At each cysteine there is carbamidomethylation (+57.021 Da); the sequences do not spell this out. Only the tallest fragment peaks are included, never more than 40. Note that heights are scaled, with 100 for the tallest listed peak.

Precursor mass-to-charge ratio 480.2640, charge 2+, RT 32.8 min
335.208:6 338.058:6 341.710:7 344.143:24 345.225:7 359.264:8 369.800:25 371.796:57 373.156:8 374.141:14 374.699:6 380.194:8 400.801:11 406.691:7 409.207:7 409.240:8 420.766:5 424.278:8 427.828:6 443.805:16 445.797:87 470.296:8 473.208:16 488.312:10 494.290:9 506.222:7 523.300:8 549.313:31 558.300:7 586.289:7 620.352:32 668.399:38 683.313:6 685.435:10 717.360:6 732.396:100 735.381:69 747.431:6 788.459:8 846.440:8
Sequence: LNPM[+15.9949]EVIK 0.98
Modified residues: oxidation on M4 | Chemical formula: C42H74N10O13S | Calculated monoisotopic mass: 958.5158 Da | Share of listed intensity explained: 25%
Annotated peaks: 359.264 is y3 | 470.296 is y4-H2O | 488.312 is y4 | 668.399 is y6-CH4SO | 683.313 is b6-NH3 | 732.396 is y6 | 846.440 is y7

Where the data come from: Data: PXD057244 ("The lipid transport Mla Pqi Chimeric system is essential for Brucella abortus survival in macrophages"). The sample comes from Brucella abortus. Recorded for this sample: material: cell lysate; extract: Strep-tag affinity pull-down of MpcA (MagStrep XT beads). The protein sample was treated with trypsin for digestion. Mass spectrometer: timsTOF Pro.